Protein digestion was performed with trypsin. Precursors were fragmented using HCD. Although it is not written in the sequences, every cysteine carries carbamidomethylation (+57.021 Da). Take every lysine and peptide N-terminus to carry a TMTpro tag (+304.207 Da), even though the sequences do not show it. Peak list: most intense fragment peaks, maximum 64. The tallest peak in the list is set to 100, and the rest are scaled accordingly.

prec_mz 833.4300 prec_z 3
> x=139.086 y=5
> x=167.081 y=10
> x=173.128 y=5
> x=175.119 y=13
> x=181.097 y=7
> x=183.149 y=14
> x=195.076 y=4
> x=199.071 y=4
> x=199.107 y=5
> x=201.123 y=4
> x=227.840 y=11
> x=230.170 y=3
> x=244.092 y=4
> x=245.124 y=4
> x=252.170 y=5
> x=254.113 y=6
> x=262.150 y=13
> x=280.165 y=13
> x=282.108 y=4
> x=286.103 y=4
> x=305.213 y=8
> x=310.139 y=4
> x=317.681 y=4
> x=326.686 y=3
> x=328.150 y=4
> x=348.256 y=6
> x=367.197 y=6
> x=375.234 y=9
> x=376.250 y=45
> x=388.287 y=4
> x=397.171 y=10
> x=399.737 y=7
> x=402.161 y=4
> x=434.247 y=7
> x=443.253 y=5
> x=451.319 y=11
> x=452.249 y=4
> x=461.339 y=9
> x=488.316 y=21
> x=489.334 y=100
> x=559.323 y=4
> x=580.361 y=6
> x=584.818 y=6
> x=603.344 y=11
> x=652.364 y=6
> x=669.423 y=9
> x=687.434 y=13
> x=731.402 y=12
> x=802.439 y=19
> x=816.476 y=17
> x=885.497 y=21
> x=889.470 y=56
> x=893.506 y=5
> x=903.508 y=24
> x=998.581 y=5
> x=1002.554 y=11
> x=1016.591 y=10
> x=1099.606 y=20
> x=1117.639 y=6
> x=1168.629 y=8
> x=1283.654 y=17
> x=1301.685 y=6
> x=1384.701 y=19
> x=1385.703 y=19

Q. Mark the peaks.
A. [(175.119, "y1 +R"), (262.150, "y2 +S"), (375.234, "y3 +L"), (488.316, "y4 +L"), (603.344, "y5 +D"), (731.402, "y6 +Q"), (802.439, "y7 +A"), (889.470, "y8 +S"), (1002.554, "y9 +I"), (1099.606, "y10 +P"), (376.250, "b1 +A"), (489.334, "b2 +I"), (687.434, "b4 +PT"), (816.476, "b5 +E"), (903.508, "b6 +S"), (1016.591, "b7 +I"), (1117.639, "b8 +T"), (245.124, "y2-NH3"), (1168.629, "y11-H3PO4"), (584.818, "y11-H3PO4++"), (1283.654, "y12-H3PO4"), (1384.701, "y13-H3PO4"), (669.423, "b4-H2O"), (885.497, "b6-H2O"), (998.581, "b7-H2O"), (1301.685, "b10-H3PO4"), (348.256, "a1"), (461.339, "a2"), (173.128, "internal-SI-CO"), (181.097, "internal-PT-H2O"), (199.107, "internal-PT"), (201.123, "internal-SI"), (244.092, "internal-QD"), (310.139, "internal-PTE-H2O"), (328.150, "internal-PTE"), (402.161, "internal-SAQD"), (305.213, "intact tag"), (1385.703, "y13-H3PO4 isotope")]

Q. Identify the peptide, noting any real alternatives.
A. AIPTESITDS(ph)PISAQDLLSR (almost certain, 99%)